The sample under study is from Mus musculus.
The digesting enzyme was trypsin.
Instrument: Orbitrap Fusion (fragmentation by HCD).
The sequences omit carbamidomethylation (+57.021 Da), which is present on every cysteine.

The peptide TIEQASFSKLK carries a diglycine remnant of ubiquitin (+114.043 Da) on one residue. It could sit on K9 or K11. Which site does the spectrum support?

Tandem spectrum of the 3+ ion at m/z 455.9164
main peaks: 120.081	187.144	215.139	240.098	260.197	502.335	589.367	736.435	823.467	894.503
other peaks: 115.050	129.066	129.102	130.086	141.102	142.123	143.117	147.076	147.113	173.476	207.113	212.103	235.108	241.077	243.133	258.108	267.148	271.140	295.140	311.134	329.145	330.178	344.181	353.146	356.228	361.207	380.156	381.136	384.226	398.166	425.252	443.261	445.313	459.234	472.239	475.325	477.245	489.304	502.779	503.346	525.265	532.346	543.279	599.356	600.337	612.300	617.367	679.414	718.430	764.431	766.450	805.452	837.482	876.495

The assignment to K9 agrees with y1 at 147.113 and y2 at 260.197, while the assignment to K11 does not. Assigned site K9: TIEQASFSK(gg)LK.

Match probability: 0.99
Fragment assignments:
y1	147.113
y2	260.197
y3	502.335
y4	589.367
y5	736.435
y6	823.467
y7	894.503
b2	215.139
b3	344.181
b4	472.239
b5	543.279
y1-18	129.102
y1-17	130.086
y5-18	718.430
y6-18	805.452
y7-18	876.495
y8-18^2+	502.779
b5-18	525.265
b6-18	612.300
a2	187.144
SF-28 internal	207.113
SF internal	235.108
EQ-18 internal	240.098
IE internal	243.133
EQ internal	258.108
EQA-18 internal	311.134
EQA internal	329.145
SK(gg) internal	330.178
K(gg)L internal	356.228
SK(gg)L-18 internal	425.252
SK(gg)L internal	443.261
FSK(gg)-18 internal	459.234
FSK(gg) internal	477.245
immonium F	120.081